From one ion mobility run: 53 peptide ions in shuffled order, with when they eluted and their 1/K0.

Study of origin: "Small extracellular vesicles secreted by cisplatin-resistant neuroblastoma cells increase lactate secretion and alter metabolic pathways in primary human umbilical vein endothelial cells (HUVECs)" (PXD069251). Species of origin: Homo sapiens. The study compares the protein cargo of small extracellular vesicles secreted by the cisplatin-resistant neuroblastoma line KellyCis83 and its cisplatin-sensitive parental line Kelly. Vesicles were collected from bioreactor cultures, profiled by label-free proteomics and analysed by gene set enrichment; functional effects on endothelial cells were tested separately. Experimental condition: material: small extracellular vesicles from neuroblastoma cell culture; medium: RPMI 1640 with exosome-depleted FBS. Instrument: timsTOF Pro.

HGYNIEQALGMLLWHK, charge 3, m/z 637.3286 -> 1/K0 0.917, RT 50.9 min
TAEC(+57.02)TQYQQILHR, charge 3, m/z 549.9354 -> 1/K0 0.807, RT 20.6 min
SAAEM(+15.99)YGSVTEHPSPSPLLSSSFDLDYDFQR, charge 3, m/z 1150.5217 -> 1/K0 1.097, RT 46.0 min
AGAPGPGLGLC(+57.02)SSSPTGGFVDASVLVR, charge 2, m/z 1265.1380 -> 1/K0 1.299, RT 46.6 min
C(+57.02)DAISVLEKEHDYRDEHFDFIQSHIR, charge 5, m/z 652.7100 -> 1/K0 0.896, RT 34.1 min
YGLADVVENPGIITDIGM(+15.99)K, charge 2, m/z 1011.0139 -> 1/K0 1.170, RT 49.5 min
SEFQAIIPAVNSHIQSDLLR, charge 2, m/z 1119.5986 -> 1/K0 1.249, RT 45.3 min
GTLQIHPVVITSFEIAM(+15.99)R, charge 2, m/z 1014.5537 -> 1/K0 1.193, RT 42.6 min
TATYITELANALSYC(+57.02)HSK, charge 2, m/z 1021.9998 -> 1/K0 1.264, RT 44.0 min
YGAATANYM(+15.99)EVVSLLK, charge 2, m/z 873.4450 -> 1/K0 1.130, RT 43.9 min
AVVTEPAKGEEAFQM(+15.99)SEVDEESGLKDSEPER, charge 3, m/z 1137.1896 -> 1/K0 1.110, RT 27.3 min
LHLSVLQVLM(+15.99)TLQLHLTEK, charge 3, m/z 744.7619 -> 1/K0 0.984, RT 56.4 min
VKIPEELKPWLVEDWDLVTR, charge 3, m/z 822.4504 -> 1/K0 0.961, RT 51.3 min
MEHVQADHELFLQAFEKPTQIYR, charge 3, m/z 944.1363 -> 1/K0 1.115, RT 36.8 min
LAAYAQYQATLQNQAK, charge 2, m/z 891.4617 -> 1/K0 1.104, RT 27.5 min
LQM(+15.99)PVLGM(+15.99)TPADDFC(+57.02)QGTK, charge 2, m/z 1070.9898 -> 1/K0 1.174, RT 32.4 min
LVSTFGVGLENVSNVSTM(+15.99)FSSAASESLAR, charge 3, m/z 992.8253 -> 1/K0 1.239, RT 51.3 min
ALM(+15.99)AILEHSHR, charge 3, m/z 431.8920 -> 1/K0 0.730, RT 14.9 min
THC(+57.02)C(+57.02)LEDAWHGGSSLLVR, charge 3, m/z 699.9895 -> 1/K0 0.939, RT 31.0 min
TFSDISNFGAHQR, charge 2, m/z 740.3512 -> 1/K0 1.048, RT 22.7 min
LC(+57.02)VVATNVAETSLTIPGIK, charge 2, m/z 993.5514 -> 1/K0 1.277, RT 46.0 min
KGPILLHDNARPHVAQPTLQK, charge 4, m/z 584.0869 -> 1/K0 0.900, RT 17.4 min
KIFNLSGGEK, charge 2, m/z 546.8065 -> 1/K0 0.855, RT 16.8 min
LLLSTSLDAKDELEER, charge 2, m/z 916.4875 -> 1/K0 1.192, RT 33.7 min
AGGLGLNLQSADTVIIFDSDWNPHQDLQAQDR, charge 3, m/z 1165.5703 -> 1/K0 1.091, RT 52.0 min
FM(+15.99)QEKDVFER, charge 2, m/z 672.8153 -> 1/K0 0.984, RT 17.0 min
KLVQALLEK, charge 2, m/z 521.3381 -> 1/K0 0.871, RT 20.4 min
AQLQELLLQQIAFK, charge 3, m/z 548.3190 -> 1/K0 0.831, RT 51.9 min
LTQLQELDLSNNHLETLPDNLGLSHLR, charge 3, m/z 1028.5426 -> 1/K0 1.109, RT 44.7 min
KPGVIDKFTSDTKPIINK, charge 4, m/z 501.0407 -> 1/K0 0.836, RT 22.9 min
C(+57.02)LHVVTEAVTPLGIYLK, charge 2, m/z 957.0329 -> 1/K0 1.208, RT 43.6 min
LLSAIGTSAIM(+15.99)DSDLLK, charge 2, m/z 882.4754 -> 1/K0 1.132, RT 43.8 min
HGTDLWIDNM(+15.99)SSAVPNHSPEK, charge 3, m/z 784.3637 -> 1/K0 0.951, RT 23.0 min
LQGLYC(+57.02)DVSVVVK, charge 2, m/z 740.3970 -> 1/K0 1.027, RT 37.3 min
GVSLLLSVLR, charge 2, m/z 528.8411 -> 1/K0 0.888, RT 49.2 min
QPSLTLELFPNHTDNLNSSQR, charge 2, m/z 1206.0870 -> 1/K0 1.282, RT 38.5 min
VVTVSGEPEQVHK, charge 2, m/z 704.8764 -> 1/K0 1.006, RT 13.3 min
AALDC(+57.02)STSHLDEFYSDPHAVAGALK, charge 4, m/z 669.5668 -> 1/K0 0.973, RT 34.7 min
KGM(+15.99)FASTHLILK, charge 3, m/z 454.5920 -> 1/K0 0.774, RT 18.9 min
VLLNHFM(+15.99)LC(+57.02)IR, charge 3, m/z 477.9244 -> 1/K0 0.812, RT 36.1 min
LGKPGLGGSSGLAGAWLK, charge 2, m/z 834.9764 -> 1/K0 1.085, RT 33.9 min
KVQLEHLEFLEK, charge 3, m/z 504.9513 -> 1/K0 0.823, RT 28.5 min
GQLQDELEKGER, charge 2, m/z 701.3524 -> 1/K0 0.998, RT 17.6 min
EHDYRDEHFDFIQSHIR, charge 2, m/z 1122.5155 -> 1/K0 1.192, RT 24.9 min
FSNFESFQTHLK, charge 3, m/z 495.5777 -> 1/K0 0.801, RT 28.2 min
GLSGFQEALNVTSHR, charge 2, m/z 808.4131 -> 1/K0 1.107, RT 31.4 min
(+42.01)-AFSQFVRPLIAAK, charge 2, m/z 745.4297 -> 1/K0 1.056, RT 43.0 min
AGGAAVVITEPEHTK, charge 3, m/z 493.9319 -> 1/K0 0.843, RT 16.6 min
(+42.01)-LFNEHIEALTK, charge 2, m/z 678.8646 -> 1/K0 0.996, RT 38.6 min
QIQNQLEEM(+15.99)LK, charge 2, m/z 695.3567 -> 1/K0 0.984, RT 26.1 min
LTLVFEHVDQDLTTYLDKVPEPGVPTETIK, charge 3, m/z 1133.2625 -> 1/K0 1.191, RT 52.5 min
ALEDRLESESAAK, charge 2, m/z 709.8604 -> 1/K0 0.985, RT 16.3 min
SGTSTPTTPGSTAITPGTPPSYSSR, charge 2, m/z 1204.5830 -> 1/K0 1.218, RT 25.3 min